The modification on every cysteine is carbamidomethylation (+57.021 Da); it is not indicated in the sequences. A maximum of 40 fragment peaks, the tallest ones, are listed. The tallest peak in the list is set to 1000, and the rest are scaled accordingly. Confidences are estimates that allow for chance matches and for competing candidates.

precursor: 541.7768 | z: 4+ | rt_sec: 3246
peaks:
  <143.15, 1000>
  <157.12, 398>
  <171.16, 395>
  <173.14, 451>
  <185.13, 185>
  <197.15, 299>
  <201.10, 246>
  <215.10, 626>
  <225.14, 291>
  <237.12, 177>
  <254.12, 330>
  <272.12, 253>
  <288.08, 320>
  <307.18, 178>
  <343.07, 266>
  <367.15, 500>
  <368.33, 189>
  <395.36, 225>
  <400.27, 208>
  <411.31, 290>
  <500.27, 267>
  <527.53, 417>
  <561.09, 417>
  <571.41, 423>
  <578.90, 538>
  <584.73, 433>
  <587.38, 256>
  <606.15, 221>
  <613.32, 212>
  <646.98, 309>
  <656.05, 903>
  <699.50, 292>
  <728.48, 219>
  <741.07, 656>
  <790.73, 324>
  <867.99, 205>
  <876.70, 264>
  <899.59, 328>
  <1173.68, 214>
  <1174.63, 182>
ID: ELGIATVAVHSTADADAMHVR (prob. 0.99)
Modified residues: none
Calculated mass: 2163.0743 Da
Cleavages seen: 10 of 20
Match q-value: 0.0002
Measured neutral mass: 2163.078 Da
Order taken from the database: E1-I4, A8-V9, S11-D14, A17-M18, H19-R21
Interpreted peaks: y3+ 411.31 | y5+ 613.32 | y5++ 307.18 | y6+ 728.48 | y7++ 400.27 | y11+ 1173.68 | y11++ 587.38 | y12++ 656.05 | y14++ 741.07 | y15++ 790.73 | y15+++ 527.53 | y16+++ 561.09 | y17++ 876.70 | y17+++ 584.73 | y1-H2O+ 157.12 | b2-H2O+ 225.14 | b4-H2O+ 395.36 | a2+ 215.10 | a3+ 272.12 | y11+ isotope 1174.63

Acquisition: The sample material stems from Methylorubrum extorquens PA1. Sample details: strain: PA1; material: bacterial cells. Protease: trypsin. Instrument: Orbitrap Fusion; fragmentation: HCD. Fragment m/z values are accurate only to about 0.5.